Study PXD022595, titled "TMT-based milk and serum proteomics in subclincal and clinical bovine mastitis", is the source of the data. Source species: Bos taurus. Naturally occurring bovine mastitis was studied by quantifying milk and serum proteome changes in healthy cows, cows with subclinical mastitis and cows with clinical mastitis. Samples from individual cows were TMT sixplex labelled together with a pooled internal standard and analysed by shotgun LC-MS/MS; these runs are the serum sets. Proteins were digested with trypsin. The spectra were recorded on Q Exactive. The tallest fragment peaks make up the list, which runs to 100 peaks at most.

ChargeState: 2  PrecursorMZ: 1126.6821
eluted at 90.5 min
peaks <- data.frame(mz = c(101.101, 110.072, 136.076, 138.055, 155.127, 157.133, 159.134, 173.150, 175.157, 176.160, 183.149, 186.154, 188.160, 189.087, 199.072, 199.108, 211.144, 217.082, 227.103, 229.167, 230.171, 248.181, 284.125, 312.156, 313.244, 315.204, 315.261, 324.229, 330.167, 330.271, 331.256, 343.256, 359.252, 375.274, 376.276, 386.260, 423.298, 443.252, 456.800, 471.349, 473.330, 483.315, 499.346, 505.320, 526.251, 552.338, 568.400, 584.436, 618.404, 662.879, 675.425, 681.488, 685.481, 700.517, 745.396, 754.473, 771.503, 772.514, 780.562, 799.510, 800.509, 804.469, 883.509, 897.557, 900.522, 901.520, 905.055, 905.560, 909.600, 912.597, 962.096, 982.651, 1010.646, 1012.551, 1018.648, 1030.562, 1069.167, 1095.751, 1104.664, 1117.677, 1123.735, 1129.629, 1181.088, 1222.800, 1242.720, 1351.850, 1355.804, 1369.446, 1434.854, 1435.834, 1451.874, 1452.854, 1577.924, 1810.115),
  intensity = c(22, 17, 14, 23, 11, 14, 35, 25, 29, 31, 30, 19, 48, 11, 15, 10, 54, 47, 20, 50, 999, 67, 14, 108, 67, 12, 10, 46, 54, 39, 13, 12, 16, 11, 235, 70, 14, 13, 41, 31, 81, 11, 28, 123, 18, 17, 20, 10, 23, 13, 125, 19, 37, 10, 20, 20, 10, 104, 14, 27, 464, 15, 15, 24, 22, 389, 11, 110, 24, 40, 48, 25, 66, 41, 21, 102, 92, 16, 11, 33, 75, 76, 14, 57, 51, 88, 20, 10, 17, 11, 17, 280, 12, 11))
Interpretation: DTIIK[TMT6plex]PLLVEPEGLEK[TMT6plex]
Estimated confidence: very high
Alternatives: none
Chemical formula: C98[13C]8H180N20[15N]2O30 | Theoretical neutral mass: 2251.3445 Da | Mass error: +2.3 ppm | Share of listed intensity explained: 80% | Backbone bonds with an ion: 15 of 15 | Protein match: Alpha-2-macroglobulin (A2M, Q7SIH1) | Residues: 898-913 | Taxon: Bos taurus | Observed mass: 2251.350 Da
Fragment ions: 183.149 PL-CO internal; 189.087 a2; 199.072 b2-H2O; 199.108 EP-CO internal; 211.144 PL internal; 217.082 b2; 227.103 EP internal; 230.171 tag ion; 284.125 PEG internal; 312.156 b3-H2O; 324.229 PLL internal; 330.167 b3; 359.252 y1-NH3; 376.276 y1; 423.298 PLLV internal; 443.252 b4; 471.349 IK[TMT6plex] internal; 505.320 y2; 526.251 PEGLE internal; 552.338 PLLVE internal; 568.400 IK[TMT6plex]P internal; 584.436 IIK[TMT6plex] internal; 618.404 y3; 675.425 y4; 681.488 IIK[TMT6plex]P internal; 685.481 TIIK[TMT6plex] internal; 772.514 a5; 800.509 b5; 804.469 y5; 883.509 y6-H2O; 897.557 b6; 901.520 y6; 905.560 y12++; 962.096 y13++; 982.651 a7; 1010.646 b7; 1012.551 y7-H2O; 1018.648 y14++; 1030.562 y7; 1069.167 y15++; 1117.677 parent-H2O++; 1123.735 b8; 1129.629 y8; 1222.800 b9; 1242.720 y9; 1351.850 b10; 1355.804 y10; 1434.854 y11-H2O; 1435.834 y11-NH3; 1452.854 y11; 1810.115 y12